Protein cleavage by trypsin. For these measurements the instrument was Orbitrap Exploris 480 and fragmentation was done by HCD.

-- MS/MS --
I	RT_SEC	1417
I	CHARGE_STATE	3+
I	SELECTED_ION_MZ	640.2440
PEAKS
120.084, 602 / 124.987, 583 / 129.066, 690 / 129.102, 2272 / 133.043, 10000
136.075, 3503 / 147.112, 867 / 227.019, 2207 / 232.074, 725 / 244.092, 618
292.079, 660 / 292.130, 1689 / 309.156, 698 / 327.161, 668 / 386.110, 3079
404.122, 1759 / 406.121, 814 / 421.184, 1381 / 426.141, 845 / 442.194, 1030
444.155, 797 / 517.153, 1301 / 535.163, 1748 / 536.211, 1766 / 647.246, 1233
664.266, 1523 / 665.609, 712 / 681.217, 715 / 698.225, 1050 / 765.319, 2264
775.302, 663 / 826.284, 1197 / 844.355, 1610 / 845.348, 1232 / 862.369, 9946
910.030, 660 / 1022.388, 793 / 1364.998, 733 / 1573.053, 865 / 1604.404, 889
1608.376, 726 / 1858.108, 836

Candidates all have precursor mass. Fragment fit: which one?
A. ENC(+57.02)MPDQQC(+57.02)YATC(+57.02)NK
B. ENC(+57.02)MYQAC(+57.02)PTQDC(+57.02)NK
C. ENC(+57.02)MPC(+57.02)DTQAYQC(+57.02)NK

ENC(+57.02)MYQAC(+57.02)PTQDC(+57.02)NK, candidate B. Matched b and y fragment ions: 5 for A, 12 for B and 5 for C.

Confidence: confident, 99%
Identified fragments: 133.04 imm C(cam), 862.37 y7, 136.08 imm Y, 386.11 b3-H2O, 129.10 y1-H2O, 765.32 y6, 536.21 y4, 404.12 b3, 535.16 b4, 292.13 internal YQ, 844.36 y7-H2O, 664.27 y5, 421.18 y3, 517.15 b4-H2O, 647.25 y5-NH3, 845.35 y7-NH3, 826.28 b6, 698.23 b5, 442.19 internal PTQD, 147.11 y1, 406.12 internal NC(+57.02)M, 1022.39 y8, 232.07 internal AC(+57.02), 292.08 internal C(+57.02)M, 244.09 b2